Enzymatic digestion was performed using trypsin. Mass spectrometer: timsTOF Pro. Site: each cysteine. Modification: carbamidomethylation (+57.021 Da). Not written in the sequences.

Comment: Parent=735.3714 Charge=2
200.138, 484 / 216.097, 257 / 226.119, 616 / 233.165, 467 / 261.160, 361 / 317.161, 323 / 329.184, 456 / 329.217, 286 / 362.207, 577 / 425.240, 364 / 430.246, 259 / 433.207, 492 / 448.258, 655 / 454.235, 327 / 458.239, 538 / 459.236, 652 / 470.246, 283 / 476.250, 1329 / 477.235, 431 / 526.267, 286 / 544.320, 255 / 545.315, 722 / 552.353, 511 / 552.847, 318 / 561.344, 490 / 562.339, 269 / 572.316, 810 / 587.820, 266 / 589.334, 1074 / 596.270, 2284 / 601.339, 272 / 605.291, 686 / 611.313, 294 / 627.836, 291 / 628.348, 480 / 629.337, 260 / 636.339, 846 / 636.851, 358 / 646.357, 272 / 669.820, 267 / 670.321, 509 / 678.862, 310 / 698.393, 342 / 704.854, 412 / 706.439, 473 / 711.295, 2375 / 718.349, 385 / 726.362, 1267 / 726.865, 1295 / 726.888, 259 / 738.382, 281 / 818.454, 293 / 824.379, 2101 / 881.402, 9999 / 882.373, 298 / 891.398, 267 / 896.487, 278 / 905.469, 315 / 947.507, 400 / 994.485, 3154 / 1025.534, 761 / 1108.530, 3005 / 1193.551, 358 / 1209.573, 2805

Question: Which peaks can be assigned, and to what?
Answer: {"433.207": "y3", "596.270": "y4", "711.295": "y5", "824.379": "y6", "881.402": "y7", "994.485": "y8", "1108.530": "y9", "1209.573": "y10", "605.291": "y10^2", "261.160": "b2", "362.207": "b3", "476.250": "b4", "589.334": "b5", "646.357": "b6", "669.820": "y11-H2O^2", "458.239": "b4-H2O", "628.348": "b6-H2O", "629.337": "b6-NH3", "233.165": "a2", "448.258": "a4", "726.362": "parent-H2O^2", "216.097": "int. TN", "329.184": "int. TNL", "726.865": "parent-H2O^2 M+1"}

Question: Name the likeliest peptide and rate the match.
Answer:
  IFTNLGLDYEER | 99%